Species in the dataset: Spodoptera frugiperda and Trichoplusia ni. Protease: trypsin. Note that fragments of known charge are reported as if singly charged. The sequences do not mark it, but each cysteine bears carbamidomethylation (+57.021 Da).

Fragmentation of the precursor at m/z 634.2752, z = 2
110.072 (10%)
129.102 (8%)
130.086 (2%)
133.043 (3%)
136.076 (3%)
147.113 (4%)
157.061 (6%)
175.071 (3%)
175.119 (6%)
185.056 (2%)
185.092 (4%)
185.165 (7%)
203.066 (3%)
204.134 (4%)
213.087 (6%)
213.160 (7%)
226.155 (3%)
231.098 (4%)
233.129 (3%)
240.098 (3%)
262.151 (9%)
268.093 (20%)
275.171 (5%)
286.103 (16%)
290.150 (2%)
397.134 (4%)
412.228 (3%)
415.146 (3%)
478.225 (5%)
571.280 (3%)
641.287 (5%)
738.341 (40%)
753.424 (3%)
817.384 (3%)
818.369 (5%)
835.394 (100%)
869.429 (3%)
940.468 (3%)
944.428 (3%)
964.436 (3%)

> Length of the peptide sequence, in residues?
The peptide is 11 residues long.

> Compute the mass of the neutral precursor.
It comes to 1266.536 Da, via (m/z − 1.00728) × 2.

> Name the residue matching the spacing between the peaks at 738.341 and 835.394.
It works out to 97.053, which fits proline (P) (residue mass 97.053).

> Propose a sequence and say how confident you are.
- DSTEPPYSESR [almost certain]

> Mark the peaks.
136.076	Imm-Y
175.071	a2
175.119	y1
185.056	b2-H2O
203.066	b2
213.087	internal-TE-H2O
231.098	internal-TE
262.151	y2
286.103	b3-H2O
415.146	b4-H2O
478.225	y4
641.287	y5
738.341	y6
817.384	y7-H2O
818.369	y7-NH3
835.394	y7
964.436	y8

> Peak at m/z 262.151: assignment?
For m/z 262.151, the assignment is y2: the last 2 residues (SR), charge 1+.